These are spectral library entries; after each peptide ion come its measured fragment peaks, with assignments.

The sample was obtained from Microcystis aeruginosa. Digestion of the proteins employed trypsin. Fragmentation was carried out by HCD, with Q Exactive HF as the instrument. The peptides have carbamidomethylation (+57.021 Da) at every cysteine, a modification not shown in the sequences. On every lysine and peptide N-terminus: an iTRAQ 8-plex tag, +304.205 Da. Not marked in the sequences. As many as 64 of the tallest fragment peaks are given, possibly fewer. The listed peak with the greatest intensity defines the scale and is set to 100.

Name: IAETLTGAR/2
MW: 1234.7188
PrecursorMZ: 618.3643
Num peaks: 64
103.502 5
112.087 11 imm(R-NH3)
136.075 5
139.086 14
141.093 20
141.102 8
143.100 21
145.100 15
145.110 12
147.109 24
149.116 11
157.097 4
158.092 17 y1-NH3
159.104 9
161.110 7
163.111 7
165.118 6
175.119 59 y1
201.183 40
203.184 25
205.190 13
215.139 4
219.193 17
221.194 12
223.200 5
229.129 5 y2-NH3
230.114 4 int TGA
255.085 4
255.145 8
272.172 8
286.151 8 y3-NH3
303.176 7 y3
304.226 9
305.209 21
331.147 7
360.210 4
387.197 12 y4-NH3
390.298 10 a1
397.209 4
404.224 9 y4
404.277 12
418.292 37 b1
451.313 12
460.251 4
489.331 8 b2
509.270 8
517.310 7 y5
687.380 6
701.405 5 b4-H2O
719.419 9 b4
747.396 15 y7
774.415 4
818.436 58 y8
828.417 4
887.489 6
914.491 5
931.514 100
1015.529 5
1017.532 10
1087.600 7
1089.617 11
1091.615 11
1093.626 12
1095.614 5
Probability: 99%

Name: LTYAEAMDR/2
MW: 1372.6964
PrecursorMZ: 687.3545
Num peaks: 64
102.055 4 imm(E)
104.053 5 imm(M)
112.087 8 imm(R-NH3)
129.130 8
130.098 4
136.076 22 imm(Y)
139.087 8
141.093 15
141.103 8
143.100 20
145.100 13
145.110 15
147.109 20
149.116 7
158.092 13 y1-NH3
159.104 8
160.088 10
161.111 8
162.095 5
163.098 12
163.111 9
166.102 6
175.119 100 y1
201.183 47
203.184 21
205.190 12
219.193 21
221.194 10
223.201 4
228.134 4
273.119 8 y2-NH3
288.203 5
304.227 8
305.209 15 whole tag
376.244 5
390.300 5 a1
404.159 4 y3-NH3
404.277 6
418.294 23 b1
433.268 21
434.259 4
451.229 17
451.314 15
485.803 5
492.223 16 y4
501.330 5 b2-H2O
532.337 5
548.369 4
678.858 4
682.401 4 b3
692.301 7 y6
753.442 4 b4
855.363 8 y7
882.489 4 b5
940.469 6
956.412 20 y8
1051.495 8
1068.525 13
1069.505 36
1072.558 8
1155.522 5
1227.606 6
1229.612 6
1231.612 6
Probability: 99%

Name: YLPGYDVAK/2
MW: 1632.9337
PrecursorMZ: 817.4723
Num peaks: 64
136.076 7 imm(Y)
139.087 10
141.093 18
141.103 11
143.101 25
143.109 5
145.100 18
145.110 19
147.109 26
149.116 10
155.081 4
157.097 3
159.104 7
160.088 5
161.110 9
162.094 3
163.098 8
163.111 8
165.118 5
166.102 4
175.119 7
188.110 5
188.152 3
201.183 66
203.184 25
205.190 14
219.193 34
221.194 13
223.201 7
226.119 3
233.131 4
304.227 6
305.210 25 whole tag
318.145 5 int PGY
377.135 3
390.301 4
404.278 8
418.294 16
433.172 19 int PGYD
440.278 25 a1
451.315 36 y1
467.275 6
468.273 100 b1
504.246 3
522.353 14 y2
532.240 4 int PGYDV
546.349 6
553.363 16 a2
581.357 38 b2
617.391 8
621.421 12 y3
730.472 5
735.436 3 b4
736.443 5 y4
749.381 6
775.494 9
835.401 3
859.517 8
956.537 3 y6
1013.524 7 b6
1053.584 25 y7
1166.674 6 y8
1329.756 9
1331.789 3
Probability: 99%